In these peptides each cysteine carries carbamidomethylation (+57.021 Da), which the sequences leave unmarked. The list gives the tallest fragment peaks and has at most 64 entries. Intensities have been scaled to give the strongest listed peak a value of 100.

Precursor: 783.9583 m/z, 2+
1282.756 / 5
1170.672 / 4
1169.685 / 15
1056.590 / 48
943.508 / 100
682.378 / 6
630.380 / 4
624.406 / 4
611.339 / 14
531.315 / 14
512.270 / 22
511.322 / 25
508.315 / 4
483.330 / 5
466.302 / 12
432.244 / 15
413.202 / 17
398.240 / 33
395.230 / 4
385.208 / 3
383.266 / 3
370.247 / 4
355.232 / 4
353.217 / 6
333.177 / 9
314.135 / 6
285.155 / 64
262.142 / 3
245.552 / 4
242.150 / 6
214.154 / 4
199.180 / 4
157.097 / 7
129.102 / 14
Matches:
- GVQLLLPTDVVVADK | 99%
Share of listed intensity explained: 90%
Bonds covered: 10 of 14
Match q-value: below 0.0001
Observed mass: 1565.902 Da
Fragment matches:
129.102 → a2
157.097 → b2
214.154 → internal QL-28
242.150 → internal QL
262.142 → y2
285.155 → b3
314.135 → internal PTD
333.177 → y3
355.232 → internal QLL
370.247 → a4
385.208 → internal VVAD
398.240 → b4
413.202 → internal PTDV
432.244 → y4
483.330 → a5
511.322 → b5
512.270 → internal PTDVV
531.315 → y5
611.339 → internal PTDVVV
624.406 → b6
630.380 → y6
943.508 → y9
1056.590 → y10
1169.685 → y11
1282.756 → y12

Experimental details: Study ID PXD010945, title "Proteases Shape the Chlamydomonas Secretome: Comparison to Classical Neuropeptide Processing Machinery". The analysed material came from Chlamydomonas reinhardtii. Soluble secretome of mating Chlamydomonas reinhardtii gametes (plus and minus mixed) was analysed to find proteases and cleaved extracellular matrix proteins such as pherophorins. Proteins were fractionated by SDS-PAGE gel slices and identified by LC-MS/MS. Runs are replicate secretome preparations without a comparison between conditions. The peptides come from proteins digested with trypsin. Tandem mass spectra were obtained on Orbitrap Fusion.